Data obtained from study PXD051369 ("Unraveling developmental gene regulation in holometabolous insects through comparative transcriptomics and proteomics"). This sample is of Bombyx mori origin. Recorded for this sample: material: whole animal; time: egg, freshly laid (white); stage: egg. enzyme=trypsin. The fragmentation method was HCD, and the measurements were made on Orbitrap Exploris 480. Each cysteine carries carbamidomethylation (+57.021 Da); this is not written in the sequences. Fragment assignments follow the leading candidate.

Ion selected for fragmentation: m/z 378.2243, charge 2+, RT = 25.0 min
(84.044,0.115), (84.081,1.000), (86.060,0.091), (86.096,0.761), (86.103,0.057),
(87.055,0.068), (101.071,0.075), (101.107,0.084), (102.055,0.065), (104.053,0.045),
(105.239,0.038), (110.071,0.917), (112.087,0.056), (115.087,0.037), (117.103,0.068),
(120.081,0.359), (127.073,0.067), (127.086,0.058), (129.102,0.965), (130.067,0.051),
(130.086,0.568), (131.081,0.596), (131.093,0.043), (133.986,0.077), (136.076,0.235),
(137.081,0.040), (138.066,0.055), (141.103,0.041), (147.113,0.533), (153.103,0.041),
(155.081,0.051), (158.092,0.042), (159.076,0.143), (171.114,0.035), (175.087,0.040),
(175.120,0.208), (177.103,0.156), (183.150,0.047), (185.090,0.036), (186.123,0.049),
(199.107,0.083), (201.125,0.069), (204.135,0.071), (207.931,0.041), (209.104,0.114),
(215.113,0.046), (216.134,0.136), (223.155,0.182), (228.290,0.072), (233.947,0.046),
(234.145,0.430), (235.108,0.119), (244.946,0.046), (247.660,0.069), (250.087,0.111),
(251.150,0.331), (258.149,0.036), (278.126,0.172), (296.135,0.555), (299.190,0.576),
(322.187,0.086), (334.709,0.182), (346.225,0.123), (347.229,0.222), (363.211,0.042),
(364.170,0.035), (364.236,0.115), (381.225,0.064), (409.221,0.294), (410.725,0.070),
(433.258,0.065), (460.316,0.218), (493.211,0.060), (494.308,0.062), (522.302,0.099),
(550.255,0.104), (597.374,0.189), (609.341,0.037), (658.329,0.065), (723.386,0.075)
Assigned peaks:
84.081: K-NH3 immonium
86.096: L/I immonium
101.107: K immonium
110.071: H immonium
129.102: y1-H2O
130.086: y1-NH3
131.081: a2
147.113: y1
159.076: b2
201.125: LS internal
209.104: AH internal
216.134: y2-H2O
223.155: HL-CO internal
234.145: y2
251.150: HL internal
278.126: b3-H2O
296.135: b3
299.190: y5++
322.187: AHL internal
334.709: y6++
347.229: y3
364.236: HLL internal
381.225: a4
409.221: b4
460.316: y4
494.308: a5
522.302: b5
597.374: y5
609.341: b6
Proposed peptide: SAHLLSK - firm
Calculated mass: 754.4337 Da; Matched intensity: 72%; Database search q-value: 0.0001; Order not fixed by the main ion series: none